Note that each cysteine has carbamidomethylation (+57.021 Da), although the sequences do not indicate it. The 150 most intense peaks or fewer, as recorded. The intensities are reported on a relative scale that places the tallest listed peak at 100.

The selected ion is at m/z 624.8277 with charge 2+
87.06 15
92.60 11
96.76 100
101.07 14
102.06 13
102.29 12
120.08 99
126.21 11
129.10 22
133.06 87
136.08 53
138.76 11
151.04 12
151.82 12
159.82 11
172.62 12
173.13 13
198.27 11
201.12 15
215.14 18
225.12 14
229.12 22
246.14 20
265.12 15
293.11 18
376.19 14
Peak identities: {"133.06": "y1", "246.14": "y2", "201.12": "b2", "229.12": "y2-NH3", "173.13": "a2", "376.19": "int FVE", "87.06": "immonium N", "101.07": "immonium Q", "102.06": "immonium E", "120.08": "immonium F"}
Ranking:
#1 LSEAQVFVEIN	probable
Mods: none | Calculated monoisotopic mass: 1247.6398 Da | Precursor mass error: +0.9 ppm | Matched intensity: 48% | Source protein: Sodium/potassium-transporting ATPase subunit beta (TRIADDRAFT_60772, B3S8X0) | Protein positions: 252-262 | Neutral mass: 1247.641 Da

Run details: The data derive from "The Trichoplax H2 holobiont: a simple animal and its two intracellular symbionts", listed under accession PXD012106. Sample source (organism): Trichoplax sp. H2. Conditions of this sample: material: whole animals. The digesting enzyme was trypsin. Mass spectrometer Q Exactive, fragmentation HCD.